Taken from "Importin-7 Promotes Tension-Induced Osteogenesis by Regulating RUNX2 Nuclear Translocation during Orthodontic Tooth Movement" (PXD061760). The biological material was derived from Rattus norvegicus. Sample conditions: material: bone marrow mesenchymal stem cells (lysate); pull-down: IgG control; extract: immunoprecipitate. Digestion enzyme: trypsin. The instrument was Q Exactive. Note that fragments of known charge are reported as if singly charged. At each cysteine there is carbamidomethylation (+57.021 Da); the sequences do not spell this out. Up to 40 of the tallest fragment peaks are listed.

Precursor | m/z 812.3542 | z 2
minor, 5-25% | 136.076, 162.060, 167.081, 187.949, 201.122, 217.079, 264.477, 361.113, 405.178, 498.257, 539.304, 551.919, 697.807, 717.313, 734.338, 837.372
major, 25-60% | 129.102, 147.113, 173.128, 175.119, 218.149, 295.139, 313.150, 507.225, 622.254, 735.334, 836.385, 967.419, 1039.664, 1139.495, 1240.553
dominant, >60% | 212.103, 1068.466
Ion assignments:
* 1068.466 = y9
* 212.103 = int PN
* 836.385 = y7
* 967.419 = y8
* 1139.495 = y10
* 735.334 = y6
* 129.102 = y1-H2O
* 295.139 = int PNT-H2O
* 313.150 = int PNT
* 507.225 = y4
* 147.113 = y1
* 1240.553 = y11
* 218.149 = y2
* 622.254 = y5
* 717.313 = y6-H2O
* 201.122 = y2-NH3
* 405.178 = int TATM
First choice: GDPNTATMTLDCEAK - very strong
Modified residues: only the fixed ones
Calculated monoisotopic mass: 1622.6916 Da
Error: +1.4 ppm
Intensity explained: 68%
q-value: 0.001
Species: Rattus norvegicus